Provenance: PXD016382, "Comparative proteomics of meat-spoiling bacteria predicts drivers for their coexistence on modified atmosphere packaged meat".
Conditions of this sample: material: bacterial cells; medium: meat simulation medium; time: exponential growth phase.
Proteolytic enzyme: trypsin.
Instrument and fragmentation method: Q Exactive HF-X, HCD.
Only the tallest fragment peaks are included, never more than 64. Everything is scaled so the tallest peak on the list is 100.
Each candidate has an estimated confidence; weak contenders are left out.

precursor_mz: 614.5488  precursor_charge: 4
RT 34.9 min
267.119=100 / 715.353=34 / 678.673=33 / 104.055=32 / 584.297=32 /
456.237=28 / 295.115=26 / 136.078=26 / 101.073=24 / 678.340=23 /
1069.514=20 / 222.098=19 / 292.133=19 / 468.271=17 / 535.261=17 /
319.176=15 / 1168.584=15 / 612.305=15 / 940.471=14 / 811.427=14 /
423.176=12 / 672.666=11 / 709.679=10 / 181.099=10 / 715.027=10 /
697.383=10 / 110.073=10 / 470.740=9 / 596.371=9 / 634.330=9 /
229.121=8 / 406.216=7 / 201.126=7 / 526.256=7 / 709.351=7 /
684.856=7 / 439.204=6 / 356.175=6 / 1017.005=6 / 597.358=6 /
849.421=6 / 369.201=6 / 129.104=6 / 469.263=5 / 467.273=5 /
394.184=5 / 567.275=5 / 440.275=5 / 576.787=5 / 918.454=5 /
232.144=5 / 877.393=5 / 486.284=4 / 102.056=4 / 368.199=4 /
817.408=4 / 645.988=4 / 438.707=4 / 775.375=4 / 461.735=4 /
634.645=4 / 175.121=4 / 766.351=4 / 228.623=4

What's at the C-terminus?
The residue is arginine (R).

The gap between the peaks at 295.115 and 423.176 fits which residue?
It works out to 128.061, which fits glutamine (Q) (residue mass 128.059).

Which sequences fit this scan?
{"MYQPTHNTNTVVEENIQHSGR": "confident, 99%"}

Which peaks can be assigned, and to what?
175.121: y1 +R, 232.144: y2 +G, 319.176: y3 +S, 456.237: y4 +H, 228.623: y4(2+), 584.297: y5 +Q, 697.383: y6 +I, 811.427: y7 +N, 406.216: y7(2+), 940.471: y8 +E, 470.740: y8(2+), 1069.514: y9 +E, 535.261: y9(2+), 1168.584: y10 +V, 634.330: y11(2+) +V, 684.856: y12(2+) +T, 849.421: y15(2+) +NTN, 612.305: y16(3+) +H, 645.988: y17(3+) +T, 1017.005: y18(2+) +P, 678.340: y18(3+), 775.375: y20(3+) +YQ, 295.115: b2 +MY, 423.176: b3 +Q, 567.275: y5-NH3, 461.735: y8-H2O(2+), 526.256: y9-H2O(2+), 267.119: a2, 201.126: int. TV, 229.121: int. VE, 292.133: int. YQ, 101.073: imm Q, 102.056: imm E, 104.055: imm M, 110.073: imm H, 136.078: imm Y, 678.673: y18(3+) iso1